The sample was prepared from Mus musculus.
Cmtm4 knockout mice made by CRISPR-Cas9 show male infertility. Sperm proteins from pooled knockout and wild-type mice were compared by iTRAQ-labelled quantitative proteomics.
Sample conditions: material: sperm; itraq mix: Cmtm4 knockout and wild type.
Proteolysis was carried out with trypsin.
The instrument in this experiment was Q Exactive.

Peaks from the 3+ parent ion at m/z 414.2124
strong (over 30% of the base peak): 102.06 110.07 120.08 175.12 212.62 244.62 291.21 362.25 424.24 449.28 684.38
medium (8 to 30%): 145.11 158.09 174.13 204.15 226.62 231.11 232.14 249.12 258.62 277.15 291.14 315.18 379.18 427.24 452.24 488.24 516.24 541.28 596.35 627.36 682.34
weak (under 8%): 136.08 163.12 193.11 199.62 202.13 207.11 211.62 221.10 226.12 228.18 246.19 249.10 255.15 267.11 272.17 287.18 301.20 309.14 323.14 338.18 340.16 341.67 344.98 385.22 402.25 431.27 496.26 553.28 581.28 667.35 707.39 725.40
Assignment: [iTRAQ4plex]-SM[Oxidation]HEFSAK[iTRAQ4plex] - 0.99
Mods: an iTRAQ 4-plex tag on the N-terminus, oxidation on M2 and an iTRAQ 4-plex tag on K8; Molecular formula: C48[13C]6H85N13[15N]2O16S; Calculated monoisotopic mass: 1239.6161 Da; Precursor mass error: -0.6 ppm; Observed mass: 1239.615 Da; Order not fixed by the main ion series: none
Peak assignments:
- 291.21: y1
- 362.25: y2
- 449.28: y3
- 596.35: y4
- 725.40: y5
- 232.14: b1
- 379.18: b2
- 516.24: b3
- 258.62: b3^2
- 323.14: b4^2
- 431.27: y3-H2O
- 707.39: y5-H2O
- 315.18: b2-CH4SO
- 452.24: b3-CH4SO
- 581.28: b4-CH4SO
- 204.15: a1
- 488.24: a3
- 102.06: immonium E
- 110.07: immonium H
- 120.08: immonium F
- 145.11: whole tag